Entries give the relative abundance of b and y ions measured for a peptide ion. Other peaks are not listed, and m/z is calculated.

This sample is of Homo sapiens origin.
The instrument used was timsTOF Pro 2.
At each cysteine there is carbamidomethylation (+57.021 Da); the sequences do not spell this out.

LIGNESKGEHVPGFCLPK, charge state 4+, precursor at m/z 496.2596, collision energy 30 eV
'357.250' '22' <y(3)>, '361.189' '33' <y(6) 2+>, '398.240' '17' <b(4)>, '409.715' '21' <y(7) 2+>, '517.280' '41' <y(4)>, '664.349' '18' <y(5)>,
'721.370' '23' <y(6)>, '792.896' '41' <y(14) 2+>, '799.431' '11' <b(8)>, '813.391' '41' <b(15) 2+>, '818.423' '100' <y(7)>, '869.933' '37' <b(16) 2+>,
'878.428' '31' <y(16) 2+>, '917.491' '21' <y(8)>, '928.473' '14' <b(9)>, '1164.601' '9' <b(11)>, '1240.614' '39' <y(11)>

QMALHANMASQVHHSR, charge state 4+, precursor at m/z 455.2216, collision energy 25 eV
'262.151' '50' <y(2)>, '399.210' '89' <y(3)>, '425.718' '100' <y(7) 2+>, '461.236' '85' <y(8) 2+>, '536.269' '58' <y(4)>, '619.296' '96' <y(11) 2+>,
'635.337' '37' <y(5)>, '763.396' '92' <y(6)>, '766.366' '71' <b(7)>, '850.428' '35' <y(7)>, '921.465' '80' <y(8)>, '1052.505' '49' <y(9)>

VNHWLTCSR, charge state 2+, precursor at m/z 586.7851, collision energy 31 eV
'351.178' '21' <b(3)>, '422.182' '54' <y(3)>, '523.229' '66' <y(4)>, '537.257' '40' <b(4)>, '636.313' '100' <y(5)>, '650.341' '54' <b(5)>,
'751.389' '29' <b(6)>, '822.393' '94' <y(6)>, '911.419' '56' <b(7)>, '959.452' '31' <y(7)>, '1073.495' '41' <y(8)>